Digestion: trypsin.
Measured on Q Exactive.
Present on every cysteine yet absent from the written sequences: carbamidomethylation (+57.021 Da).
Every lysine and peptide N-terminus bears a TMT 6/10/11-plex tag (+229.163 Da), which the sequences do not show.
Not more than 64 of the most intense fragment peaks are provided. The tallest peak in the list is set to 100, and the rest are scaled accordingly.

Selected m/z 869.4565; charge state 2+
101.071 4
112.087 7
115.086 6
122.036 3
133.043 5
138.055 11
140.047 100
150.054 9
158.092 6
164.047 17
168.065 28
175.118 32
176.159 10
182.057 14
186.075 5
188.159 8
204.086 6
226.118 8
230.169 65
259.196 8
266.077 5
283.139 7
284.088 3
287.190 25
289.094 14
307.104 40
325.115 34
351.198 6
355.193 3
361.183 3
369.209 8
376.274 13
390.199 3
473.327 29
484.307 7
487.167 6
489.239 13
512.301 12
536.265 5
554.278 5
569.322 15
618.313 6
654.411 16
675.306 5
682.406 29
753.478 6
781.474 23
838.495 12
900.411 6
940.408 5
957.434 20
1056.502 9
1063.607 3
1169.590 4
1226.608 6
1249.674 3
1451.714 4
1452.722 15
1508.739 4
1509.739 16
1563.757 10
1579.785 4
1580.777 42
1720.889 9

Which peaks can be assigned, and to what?
- 175.118: y1 +R
- 361.183: y3 +GE
- 489.239: y4 +Q
- 675.306: y6 +GE
- 900.411: y8 +PQ
- 957.434: y9 +G
- 1056.502: y10 +V
- 1169.590: y11 +L
- 1226.608: y12 +G
- 1451.714: y14 +PQ
- 287.190: b1 +G
- 512.301: b3 +PQ
- 569.322: b4 +G
- 682.406: b5 +L
- 781.474: b6 +V
- 838.495: b7 +G
- 1063.607: b9 +PQ
- 1249.674: b11 +GE
- 158.092: y1-NH3
- 940.408: y9-NH3
- 259.196: a1
- 484.307: a3
- 654.411: a5
- 753.478: a6
- 283.139: internal-PQG
- 101.071: Q immonium
- 112.087: R-NH3 immonium
- 230.169: intact tag

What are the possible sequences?
GPQGLVGPQGEQGER (very high)

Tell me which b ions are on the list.
b1, b3, b4, b5, b6, b7, b9 and b11.

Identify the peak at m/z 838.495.
For m/z 838.495, the assignment is b7: the first 7 residues (GPQGLVG), charge 1+.

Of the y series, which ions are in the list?
y1, y3, y4, y6, y8, y9, y10, y11, y12 and y14.